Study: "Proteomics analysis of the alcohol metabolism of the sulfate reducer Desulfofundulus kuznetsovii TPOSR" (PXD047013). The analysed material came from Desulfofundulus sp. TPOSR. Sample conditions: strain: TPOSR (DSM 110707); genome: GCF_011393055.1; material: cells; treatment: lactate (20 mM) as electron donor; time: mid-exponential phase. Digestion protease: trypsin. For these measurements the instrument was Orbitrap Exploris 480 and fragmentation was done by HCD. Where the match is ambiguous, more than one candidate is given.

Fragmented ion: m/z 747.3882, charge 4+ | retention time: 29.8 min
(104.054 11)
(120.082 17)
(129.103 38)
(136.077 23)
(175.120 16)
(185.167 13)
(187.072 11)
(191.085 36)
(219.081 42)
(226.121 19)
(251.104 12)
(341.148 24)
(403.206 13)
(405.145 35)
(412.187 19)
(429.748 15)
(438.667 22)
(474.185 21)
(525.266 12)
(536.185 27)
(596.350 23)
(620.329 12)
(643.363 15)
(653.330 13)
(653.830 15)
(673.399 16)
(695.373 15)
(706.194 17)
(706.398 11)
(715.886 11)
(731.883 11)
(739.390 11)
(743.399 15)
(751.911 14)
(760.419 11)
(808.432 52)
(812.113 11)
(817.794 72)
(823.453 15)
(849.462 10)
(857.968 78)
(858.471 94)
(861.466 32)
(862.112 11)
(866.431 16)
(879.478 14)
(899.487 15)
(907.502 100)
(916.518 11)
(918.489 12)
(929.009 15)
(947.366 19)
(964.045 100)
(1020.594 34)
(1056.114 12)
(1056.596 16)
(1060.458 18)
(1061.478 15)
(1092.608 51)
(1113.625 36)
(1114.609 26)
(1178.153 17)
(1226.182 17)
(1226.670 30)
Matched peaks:
ion	m/z
y1	175.120
y6	673.399
y8	916.518
y15++	808.432
y16++	857.968
y17++	907.502
y18++	964.045
y19++	1020.594
y20++	1056.114
y21++	1113.625
y23++	1226.182
y23+++	817.794
y24+++	861.466
b2	219.081
b4	405.145
b5	536.185
b9	947.366
b10	1060.458
y8-NH3	899.487
y11-H2O	1226.670
y16-NH3++	849.462
b4-CH4SO	341.148
a2	191.085
int GE	187.072
int PQ	226.121
int PQDA	412.187
int PQDAI	525.266
Imm-M	104.054
y16++ isotope	858.471
Assignment: M(ox)AGEMPQDAIIVVNLSGRGDKDVQTVAR (very likely, 90%)
Modifications: oxidation on M1 | Elemental formula: C124H212N38O43S2 | Calculated mass: 2985.5012 Da | Precursor mass error: +7.5 ppm | Explained intensity: 63% | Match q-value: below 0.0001 | From protein: Tryptophan synthase beta chain (trpB, A0A1M6HGP1) | Measured neutral mass: 2985.524 Da | Order not shown by the fragments: M1-A2, G3-E4, P6-Q7, N14-D20, K21-D22, V23-A27